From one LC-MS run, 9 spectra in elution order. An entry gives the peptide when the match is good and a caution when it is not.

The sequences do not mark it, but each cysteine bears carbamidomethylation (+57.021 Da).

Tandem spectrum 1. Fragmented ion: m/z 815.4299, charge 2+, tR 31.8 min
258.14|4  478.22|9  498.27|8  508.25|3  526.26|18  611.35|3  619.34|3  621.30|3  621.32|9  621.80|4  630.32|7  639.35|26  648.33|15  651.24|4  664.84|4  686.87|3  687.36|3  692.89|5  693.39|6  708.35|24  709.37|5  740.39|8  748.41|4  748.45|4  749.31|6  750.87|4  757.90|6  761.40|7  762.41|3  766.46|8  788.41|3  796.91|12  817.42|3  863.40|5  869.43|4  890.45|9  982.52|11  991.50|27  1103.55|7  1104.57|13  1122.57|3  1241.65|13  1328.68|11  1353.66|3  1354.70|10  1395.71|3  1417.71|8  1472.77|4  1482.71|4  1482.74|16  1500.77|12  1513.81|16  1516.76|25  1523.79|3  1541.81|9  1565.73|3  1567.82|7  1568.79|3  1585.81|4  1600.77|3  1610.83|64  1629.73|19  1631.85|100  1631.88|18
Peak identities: 478.22 = y4+, 648.33 = y6+, 761.40 = y7+, 890.45 = y8+, 991.50 = y9+, 1104.57 = y10+, 1241.65 = y11+, 621.32 = y11++, 1328.68 = y12+, 664.84 = y12++, 708.35 = y13++, 1516.76 = y14+, 526.26 = b5+, 639.35 = b6+, 740.39 = b7+, 869.43 = b8+, 982.52 = b9+, 1354.70 = b13+, 258.14 = y2-H2O+, 630.32 = y6-H2O+, 508.25 = b5-H2O+, 498.27 = a5+, 611.35 = a6+
Ranking:
  ITSSHLTELGLSDQ[Deamidated]K (0.99)
Observed mass: 1628.845 Da

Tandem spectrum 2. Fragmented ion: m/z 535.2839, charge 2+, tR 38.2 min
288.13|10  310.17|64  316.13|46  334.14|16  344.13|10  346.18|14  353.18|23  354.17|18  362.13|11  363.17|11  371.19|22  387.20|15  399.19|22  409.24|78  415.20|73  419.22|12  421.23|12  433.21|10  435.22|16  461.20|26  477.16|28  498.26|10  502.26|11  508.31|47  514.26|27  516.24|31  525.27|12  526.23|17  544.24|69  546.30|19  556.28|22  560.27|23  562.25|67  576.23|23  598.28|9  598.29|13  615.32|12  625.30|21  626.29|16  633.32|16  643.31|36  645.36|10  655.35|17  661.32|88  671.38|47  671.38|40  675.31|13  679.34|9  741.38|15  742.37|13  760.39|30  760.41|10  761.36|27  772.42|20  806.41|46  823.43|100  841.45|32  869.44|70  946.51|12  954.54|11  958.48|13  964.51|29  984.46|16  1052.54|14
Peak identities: 310.17 = y2+, 409.24 = y3+, 508.31 = y4+, 671.38 = y5+, 772.42 = y6+, 841.45 = y7+, 421.23 = y7++, 954.54 = y8+, 399.19 = b4+, 562.25 = b5+, 661.32 = b6+, 760.39 = b7+, 823.43 = y7-H2O+, 544.24 = b5-H2O+, 643.31 = b6-H2O+, 742.37 = b7-H2O+, 371.19 = a4+, 633.32 = a6+, 316.13 = internal S[Dehydrated]TY-H2O, 334.14 = internal S[Dehydrated]TY, 433.21 = internal S[Dehydrated]TYV, 525.27 = internal YVVY
Ranking:
  DLS[Dehydrated]TYVVYK (0.85)
  DLST[Dehydrated]YVVYK (0.05)
Observed mass: 1068.553 Da

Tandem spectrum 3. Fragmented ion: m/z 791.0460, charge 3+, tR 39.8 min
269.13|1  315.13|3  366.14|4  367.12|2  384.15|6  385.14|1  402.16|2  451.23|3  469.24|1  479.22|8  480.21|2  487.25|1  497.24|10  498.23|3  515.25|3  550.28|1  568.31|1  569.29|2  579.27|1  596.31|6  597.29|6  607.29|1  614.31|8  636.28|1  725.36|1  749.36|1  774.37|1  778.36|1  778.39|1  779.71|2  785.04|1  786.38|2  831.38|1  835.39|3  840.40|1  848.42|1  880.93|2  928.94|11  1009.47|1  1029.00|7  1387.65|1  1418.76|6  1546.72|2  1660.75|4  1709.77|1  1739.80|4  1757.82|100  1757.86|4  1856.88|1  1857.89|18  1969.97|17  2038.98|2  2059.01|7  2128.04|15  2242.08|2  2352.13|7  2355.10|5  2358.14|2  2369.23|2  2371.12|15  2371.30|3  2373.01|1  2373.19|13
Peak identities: 778.39 = y6+, 1009.47 = y9+, 1660.75 = y15+, 1757.82 = y16+, 1856.88 = y17+, 928.94 = y17++, 1969.97 = y18+, 1029.00 = y19++, 2128.04 = y20+, 2242.08 = y21+, 315.13 = b3+, 402.16 = b4+, 515.25 = b5+, 614.31 = b6+, 725.36 = b14++, 1739.80 = y16-H2O+, 2038.98 = y19-H2O+, 384.15 = b4-H2O+, 385.14 = b4-NH3+, 497.24 = b5-H2O+, 498.23 = b5-NH3+, 596.31 = b6-H2O+, 597.29 = b6-NH3+, 487.25 = a5+, 785.04 = precursor-H2O+++, 2371.12 = precursor+, 636.28 = internal PN[Deamidated]GTHQ
Ranking:
  ENASLVPN[Deamidated]GTHQLSSGTGFYYK (0.60)
  ENASLVPNGTHQ[Deamidated]LSSGTGFYYK (0.35)
Source protein: T9SS C-terminal target domain-containing protein (D1632_04700, A0A3M7LCL1) | Location: 511-532 | Organism: Chryseobacterium nematophagum | Observed mass: 2370.116 Da

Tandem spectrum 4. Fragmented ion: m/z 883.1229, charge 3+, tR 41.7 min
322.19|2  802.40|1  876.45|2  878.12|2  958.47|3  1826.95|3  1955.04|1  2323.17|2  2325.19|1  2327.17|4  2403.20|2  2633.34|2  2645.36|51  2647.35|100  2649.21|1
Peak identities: 876.45 = y9+, 802.40 = b7+, 2327.17 = b22+, 2403.20 = y23-H2O+, 2647.35 = precursor+
Ranking:
  LINSNM[Oxidation]LN[Deamidated]VALETEVIGNVVEGSSK (0.15)
  LINSNM[Oxidation]LNVALETEVIGNVVEGSSK isolated at M+1 (0.05)
  LINSN[Deamidated]M[Oxidation]LNVALETEVIGNVVEGSSK (0.05)
  LIN[Deamidated]SNM[Oxidation]LNVALETEVIGNVVEGSSK (0.05)
Observed mass: 2646.347 Da

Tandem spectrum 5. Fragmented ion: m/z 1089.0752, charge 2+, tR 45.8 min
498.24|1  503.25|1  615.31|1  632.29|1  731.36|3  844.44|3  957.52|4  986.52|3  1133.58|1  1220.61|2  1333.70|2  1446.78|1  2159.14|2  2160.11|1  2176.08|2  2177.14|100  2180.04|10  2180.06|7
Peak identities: 986.52 = y9+, 1133.58 = y10+, 1220.61 = y11+, 1333.70 = y12+, 1446.78 = y13+, 503.25 = b5+, 632.29 = b6+, 731.36 = b7+, 844.44 = b8+, 957.52 = b9+, 2177.14 = precursor+
Ranking:
  ASEKSEVIISFPNSEGILEK (0.90)
Observed mass: 2176.136 Da

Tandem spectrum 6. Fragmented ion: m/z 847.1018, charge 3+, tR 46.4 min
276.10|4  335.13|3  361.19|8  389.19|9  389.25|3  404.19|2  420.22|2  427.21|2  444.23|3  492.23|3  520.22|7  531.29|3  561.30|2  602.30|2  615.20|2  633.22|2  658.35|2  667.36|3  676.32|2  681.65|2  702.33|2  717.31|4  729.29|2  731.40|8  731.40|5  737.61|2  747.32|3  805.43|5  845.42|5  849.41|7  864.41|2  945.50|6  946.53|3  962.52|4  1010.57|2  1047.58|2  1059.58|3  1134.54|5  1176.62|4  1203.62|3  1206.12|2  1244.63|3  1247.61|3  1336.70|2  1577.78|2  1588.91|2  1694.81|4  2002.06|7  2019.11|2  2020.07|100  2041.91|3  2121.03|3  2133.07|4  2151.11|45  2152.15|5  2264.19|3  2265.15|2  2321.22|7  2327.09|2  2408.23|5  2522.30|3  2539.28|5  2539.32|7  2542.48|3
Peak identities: 389.25 = y3+, 946.53 = y8+, 1047.58 = y9+, 1176.62 = y10+, 1588.91 = y14+, 2020.07 = y18+, 2151.11 = y19+, 2264.19 = y20+, 2321.22 = y21+, 2408.23 = y22+, 276.10 = b3+, 389.19 = b4+, 520.22 = b5+, 2002.06 = y18-H2O+, 2133.07 = b20-H2O+, 361.19 = a4+, 492.23 = a5+, 2539.28 = precursor+, 335.13 = internal GNY
Ranking:
  MSGIMPGNYIISVETQTQTVNKK (0.90)
Observed mass: 2538.284 Da

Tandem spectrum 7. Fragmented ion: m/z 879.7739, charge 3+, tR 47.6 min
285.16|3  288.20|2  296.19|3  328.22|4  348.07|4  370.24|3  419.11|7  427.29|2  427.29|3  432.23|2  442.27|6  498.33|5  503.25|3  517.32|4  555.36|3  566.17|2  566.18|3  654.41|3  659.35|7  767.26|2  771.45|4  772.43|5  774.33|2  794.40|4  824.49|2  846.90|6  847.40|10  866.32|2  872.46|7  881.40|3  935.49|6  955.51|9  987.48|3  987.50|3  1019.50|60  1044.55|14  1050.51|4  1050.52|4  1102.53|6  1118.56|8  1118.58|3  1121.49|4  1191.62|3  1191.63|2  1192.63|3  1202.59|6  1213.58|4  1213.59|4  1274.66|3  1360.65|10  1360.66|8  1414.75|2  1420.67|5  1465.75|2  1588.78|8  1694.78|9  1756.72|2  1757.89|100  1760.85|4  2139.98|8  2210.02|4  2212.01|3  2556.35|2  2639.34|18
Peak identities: 503.25 = y5+, 659.35 = y6+, 772.43 = y7+, 935.49 = y8+, 1050.52 = y9+, 1213.59 = y10+, 1360.65 = y11+, 794.40 = y14++, 1757.89 = y16+, 285.16 = internal GIGG
Ranking:
  HRN[Deamidated]NEARGIGGIFYDYIRPDSGK isolated at M+1 (0.35)
  HRNN[Deamidated]EARGIGGIFYDYIRPDSGK isolated at M+1 (0.30)
  HRN[Deamidated]N[Deamidated]EARGIGGIFYDYIRPDSGK (0.20)
Source protein: coproporphyrinogen oxidase (D1632_01570, A0A3M7LDT3) | Location: 174-196 | Organism: Chryseobacterium nematophagum | Observed mass: 2636.300 Da (M+1 peak)

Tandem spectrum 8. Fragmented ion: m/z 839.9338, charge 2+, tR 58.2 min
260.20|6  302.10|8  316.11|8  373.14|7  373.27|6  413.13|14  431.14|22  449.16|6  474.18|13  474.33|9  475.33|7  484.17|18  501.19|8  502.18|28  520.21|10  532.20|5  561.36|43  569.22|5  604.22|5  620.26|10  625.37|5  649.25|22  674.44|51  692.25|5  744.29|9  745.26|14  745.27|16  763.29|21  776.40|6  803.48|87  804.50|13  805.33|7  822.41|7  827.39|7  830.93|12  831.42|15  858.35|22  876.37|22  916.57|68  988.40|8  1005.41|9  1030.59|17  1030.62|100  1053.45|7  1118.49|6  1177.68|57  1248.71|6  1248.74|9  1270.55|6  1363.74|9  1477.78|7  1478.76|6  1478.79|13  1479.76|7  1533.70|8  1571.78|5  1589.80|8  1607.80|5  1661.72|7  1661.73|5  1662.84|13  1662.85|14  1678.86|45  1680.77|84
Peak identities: 260.20 = y2+, 373.27 = y3+, 474.33 = y4+, 561.36 = y5+, 674.44 = y6+, 803.48 = y7+, 916.57 = y8+, 1030.62 = y9+, 1177.68 = y10+, 1248.71 = y11+, 1363.74 = y12+, 1478.76 = y13+, 1607.80 = y14+, 316.11 = b3+, 431.14 = b4+, 502.18 = b5+, 649.25 = b6+, 763.29 = b7+, 876.37 = b8+, 1005.41 = b9+, 1118.49 = b10+, 1589.80 = y14-H2O+, 413.13 = b4-H2O+, 484.17 = b5-H2O+, 745.27 = b7-H2O+, 858.35 = b8-H2O+, 988.40 = b9-NH3+, 474.18 = a5+, 830.93 = precursor-H2O++, 831.42 = precursor-NH3++, 1678.86 = precursor+, 302.10 = internal DDA, 449.16 = internal DDAF, 1479.76 = y13+ iso1
Ranking:
  AQ[Deamidated]DDAFNLELSTLIK (0.98)
Observed mass: 1677.853 Da

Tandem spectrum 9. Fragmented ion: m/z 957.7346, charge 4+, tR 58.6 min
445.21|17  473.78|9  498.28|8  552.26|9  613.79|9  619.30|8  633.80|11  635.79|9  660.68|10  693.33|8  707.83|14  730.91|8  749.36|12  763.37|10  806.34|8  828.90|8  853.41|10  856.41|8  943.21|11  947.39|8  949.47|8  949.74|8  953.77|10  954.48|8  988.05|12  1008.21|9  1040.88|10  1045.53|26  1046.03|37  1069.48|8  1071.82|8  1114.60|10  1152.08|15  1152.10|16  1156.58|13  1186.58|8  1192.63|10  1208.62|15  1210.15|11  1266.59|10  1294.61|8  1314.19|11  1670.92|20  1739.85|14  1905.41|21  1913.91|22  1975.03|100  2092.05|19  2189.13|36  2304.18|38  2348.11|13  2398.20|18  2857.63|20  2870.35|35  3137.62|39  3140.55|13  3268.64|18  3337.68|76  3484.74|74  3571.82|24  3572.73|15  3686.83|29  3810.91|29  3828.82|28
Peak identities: 473.78 = y8++, 1975.03 = y16+, 1045.53 = y17++, 2189.13 = y18+, 1152.08 = y19++, 1208.62 = y20++, 1008.21 = y25+++, 3137.62 = y26+, 3337.68 = y28+, 3484.74 = y29+, 3571.82 = y30+, 806.34 = b8+, 763.37 = b14++, 2398.20 = y20-H2O+, 1046.03 = y17++ iso1
Ranking:
  AANSFAEDKPAYFLNVDPFYYIQ[Deamidated]TDKGFIKEPK (0.45)
Observed mass: 3826.909 Da

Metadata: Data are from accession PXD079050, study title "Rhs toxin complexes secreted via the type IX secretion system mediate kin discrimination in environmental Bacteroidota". The sample originates from Chryseobacterium nematophagum. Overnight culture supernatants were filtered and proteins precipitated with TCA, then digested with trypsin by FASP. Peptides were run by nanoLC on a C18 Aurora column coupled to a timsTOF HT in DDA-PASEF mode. Sample details: material: culture supernatant (secreted proteins); genotype: wild type; time: overnight culture; extract: TCA precipitation. The proteins had been digested by trypsin. Instrument of acquisition: timsTOF HT.